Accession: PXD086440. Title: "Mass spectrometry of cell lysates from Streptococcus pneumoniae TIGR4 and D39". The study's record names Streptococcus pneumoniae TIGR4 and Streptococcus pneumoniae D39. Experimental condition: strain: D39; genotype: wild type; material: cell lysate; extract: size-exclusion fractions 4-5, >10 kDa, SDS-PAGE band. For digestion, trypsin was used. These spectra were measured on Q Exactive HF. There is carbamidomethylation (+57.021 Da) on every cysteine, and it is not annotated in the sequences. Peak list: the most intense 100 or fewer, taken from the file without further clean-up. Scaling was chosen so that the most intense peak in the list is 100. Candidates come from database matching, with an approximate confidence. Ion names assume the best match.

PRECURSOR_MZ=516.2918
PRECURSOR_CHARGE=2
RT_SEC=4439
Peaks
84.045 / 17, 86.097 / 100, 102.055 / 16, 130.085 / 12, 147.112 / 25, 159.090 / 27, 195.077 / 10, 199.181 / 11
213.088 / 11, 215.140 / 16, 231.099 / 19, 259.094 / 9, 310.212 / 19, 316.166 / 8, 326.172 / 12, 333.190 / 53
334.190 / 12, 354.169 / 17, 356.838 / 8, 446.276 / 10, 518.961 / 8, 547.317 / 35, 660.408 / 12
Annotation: 84.045 = imm. E-H2O, 86.097 = imm. L/I, 102.055 = a1+, 130.085 = y1-NH3+, 147.112 = y1+, 159.090 = imm. W, 215.140 = internal-LT, 231.099 = a2+, 259.094 = b2+, 316.166 = y2-NH3+, 333.190 = y2+, 334.190 = y2+ 13C, 354.169 = b3-H2O+, 446.276 = y3+, 547.317 = y4+, 660.408 = y5+
Putative peptide: EELLTLWK
Probability: 99%
Lower-ranked matches: none found
Modifications: none | Precursor error: -0.8 ppm | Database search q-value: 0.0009 | Protein match: Endopeptidase O (pepO, A0A0H2ZQ35) | Organism: Streptococcus pneumoniae | Measured neutral mass: 1030.569 Da